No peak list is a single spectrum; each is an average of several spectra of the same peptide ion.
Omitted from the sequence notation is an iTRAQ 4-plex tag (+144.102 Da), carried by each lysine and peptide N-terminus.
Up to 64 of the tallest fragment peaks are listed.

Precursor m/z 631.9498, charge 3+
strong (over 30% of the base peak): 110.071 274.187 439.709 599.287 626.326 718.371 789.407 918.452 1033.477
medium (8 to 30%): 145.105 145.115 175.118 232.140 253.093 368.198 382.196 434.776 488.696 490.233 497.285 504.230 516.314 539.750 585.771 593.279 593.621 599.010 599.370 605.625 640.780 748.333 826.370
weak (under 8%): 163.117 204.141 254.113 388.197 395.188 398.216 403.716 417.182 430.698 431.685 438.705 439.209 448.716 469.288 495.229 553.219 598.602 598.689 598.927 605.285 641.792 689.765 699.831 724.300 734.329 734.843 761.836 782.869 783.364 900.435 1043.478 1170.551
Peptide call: SPS[+79.9663]VEHDEASDLEVR
How sure: confident
Not ruled out: none found
Mods: phosphorylation on S3; Molecular formula: C72[13C]3H121N21[15N]O33P; Theoretical neutral mass: 1892.8275 Da; Share of listed intensity explained: 77%; Backbone bonds with an ion: 10 of 14; Taxon: Mus musculus
Explained peaks: precursor-H3PO4+++ at 599.29; imm(H) at 110.07; b(7)-H3PO4++ at 439.71; y(9) at 1033.48; y(2) at 274.19; b(5)-H3PO4 at 626.33; y(8) at 918.45; y(7) at 789.41; y(6) at 718.37; b(8)-H3PO4++ at 504.23; y(10)++ at 585.77; y(4) at 516.31; b(11)-H3PO4++ at 640.78; b(6)-H3PO4++ at 382.20; y(1) at 175.12; b(4)-H3PO4 at 497.29; b(1) at 232.14; b(9)-H3PO4++ at 539.75; b(7)++ at 488.70; int. HD at 253.09; intact tag at 145.11; y(14)-H3PO4++ M+1 at 783.36; y(14)-H3PO4++ at 782.87; b(11)++ at 689.77; y(8)-H2O at 900.44; b(13)-H3PO4++ at 761.84; b(3)-H3PO4 at 398.22; y(13)-H3PO4++ M+1 at 734.84; y(12)++ at 699.83; b(5) at 724.30; b(8)++ at 553.22; y(13)-H3PO4++ at 734.33

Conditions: Sample from Mus musculus. The fragments were produced by HCD.